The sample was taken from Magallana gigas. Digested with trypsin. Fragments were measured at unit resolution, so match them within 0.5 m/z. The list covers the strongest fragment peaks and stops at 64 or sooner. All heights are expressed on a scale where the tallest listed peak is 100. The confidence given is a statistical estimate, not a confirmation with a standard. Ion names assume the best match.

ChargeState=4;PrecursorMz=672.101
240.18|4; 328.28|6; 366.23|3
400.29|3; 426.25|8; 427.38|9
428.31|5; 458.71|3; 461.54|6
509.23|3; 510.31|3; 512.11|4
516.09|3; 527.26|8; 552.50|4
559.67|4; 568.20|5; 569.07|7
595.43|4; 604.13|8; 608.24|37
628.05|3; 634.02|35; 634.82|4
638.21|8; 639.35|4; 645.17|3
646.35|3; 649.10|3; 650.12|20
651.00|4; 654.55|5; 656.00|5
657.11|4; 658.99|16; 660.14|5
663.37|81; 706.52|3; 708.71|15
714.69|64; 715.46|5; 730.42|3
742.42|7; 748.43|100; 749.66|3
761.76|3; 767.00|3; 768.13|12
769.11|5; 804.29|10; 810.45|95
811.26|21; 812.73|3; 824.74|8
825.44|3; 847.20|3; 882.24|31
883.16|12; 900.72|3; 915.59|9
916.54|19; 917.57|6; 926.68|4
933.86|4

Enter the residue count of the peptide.
Number of residues: 22.

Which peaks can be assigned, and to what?
b4-H2O = 527.26, y16 3+ = 634.02, b10 2+ = 638.21, y11 2+ = 650.12, y12 2+ = 706.52, y18 3+ = 714.69, y19 3+ = 748.43, y20 3+ = 810.45, y7 = 824.74

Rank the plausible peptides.
EQWTELDEDKLYLTPHVEAIKK
Match confidence: 99%

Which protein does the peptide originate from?
Cytochrome b-c1 complex subunit 7 (A0A8W8MRJ6), residues 81 to 102; it is shared, with other genes numbering 3.

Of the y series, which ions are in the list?
y7, y11, y12, y16, y18, y19 and y20.

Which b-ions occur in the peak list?
b10.